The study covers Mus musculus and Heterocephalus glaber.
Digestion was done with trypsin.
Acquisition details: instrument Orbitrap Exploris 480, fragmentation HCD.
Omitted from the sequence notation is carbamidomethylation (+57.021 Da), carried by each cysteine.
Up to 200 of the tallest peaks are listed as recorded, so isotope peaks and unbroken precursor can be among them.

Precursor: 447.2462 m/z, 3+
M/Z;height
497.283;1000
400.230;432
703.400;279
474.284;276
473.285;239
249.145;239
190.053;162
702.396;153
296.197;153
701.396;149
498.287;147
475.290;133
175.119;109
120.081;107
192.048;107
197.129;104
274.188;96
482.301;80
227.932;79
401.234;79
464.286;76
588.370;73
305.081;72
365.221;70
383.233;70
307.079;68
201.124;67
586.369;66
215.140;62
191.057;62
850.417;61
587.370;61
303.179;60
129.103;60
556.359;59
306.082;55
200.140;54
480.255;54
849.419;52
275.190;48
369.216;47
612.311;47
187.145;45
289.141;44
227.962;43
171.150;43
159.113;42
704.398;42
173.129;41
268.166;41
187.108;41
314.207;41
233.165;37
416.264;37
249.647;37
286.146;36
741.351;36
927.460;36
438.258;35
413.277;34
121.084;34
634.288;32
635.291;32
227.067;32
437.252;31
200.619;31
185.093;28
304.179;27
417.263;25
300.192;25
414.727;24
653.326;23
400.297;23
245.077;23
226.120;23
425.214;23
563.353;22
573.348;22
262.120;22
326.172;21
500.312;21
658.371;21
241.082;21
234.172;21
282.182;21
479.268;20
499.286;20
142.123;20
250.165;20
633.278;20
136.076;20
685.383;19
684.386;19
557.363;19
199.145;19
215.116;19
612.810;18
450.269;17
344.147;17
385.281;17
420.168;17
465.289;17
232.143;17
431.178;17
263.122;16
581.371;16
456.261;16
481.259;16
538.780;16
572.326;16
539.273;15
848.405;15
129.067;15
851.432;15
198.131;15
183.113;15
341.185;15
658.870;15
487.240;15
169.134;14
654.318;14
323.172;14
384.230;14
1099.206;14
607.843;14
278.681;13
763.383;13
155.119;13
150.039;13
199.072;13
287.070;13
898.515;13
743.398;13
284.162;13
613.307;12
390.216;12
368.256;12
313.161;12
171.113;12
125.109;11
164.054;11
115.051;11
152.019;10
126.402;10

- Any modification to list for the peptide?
  Modifications to report: none.

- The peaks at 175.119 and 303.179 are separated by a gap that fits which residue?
  The interval measures 128.060 and matches glutamine (Q), residue mass 128.059.

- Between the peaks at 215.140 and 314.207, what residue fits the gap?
  A residue mass of 99.068, that of valine (V), matches the observed gap of 99.067.

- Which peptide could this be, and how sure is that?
  LTVVSVEDPPQR
How sure: 0.99

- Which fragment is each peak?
  175.119,y1
303.179,y2
400.230,y3
200.619,y3^2
497.283,y4
249.145,y4^2
612.311,y5
741.351,y6
927.460,y8
215.140,b2
314.207,b3
413.277,b4
500.312,b5
480.255,y4-NH3
197.129,b2-H2O
296.197,b3-H2O
482.301,b5-H2O
581.371,b6-H2O
187.145,a2
385.281,a4
159.113,internal VS-CO
171.150,internal VV-CO
173.129,internal TV-CO
183.113,internal TV-H2O
187.108,internal VS
199.145,internal VV
201.124,internal TV
226.120,internal PQ
227.067,internal ED-H2O
245.077,internal ED
282.182,internal TVV-H2O
300.192,internal TVV
323.172,internal PPQ
344.147,internal VED
431.178,internal SVED
198.131,b2-H2O+i
249.647,y4^2+i
304.179,y2+i
401.234,y3+i
481.259,y4-NH3+i
498.287,y4+i
499.286,y4+2i

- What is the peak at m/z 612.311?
  Peak m/z 612.311 -> y5: the last 5 residues (DPPQR), charge 1+.

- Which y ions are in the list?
  y1, y2, y3, y4, y5, y6 and y8.

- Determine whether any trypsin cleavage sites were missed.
  It has none.

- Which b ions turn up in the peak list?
  b2, b3, b4 and b5.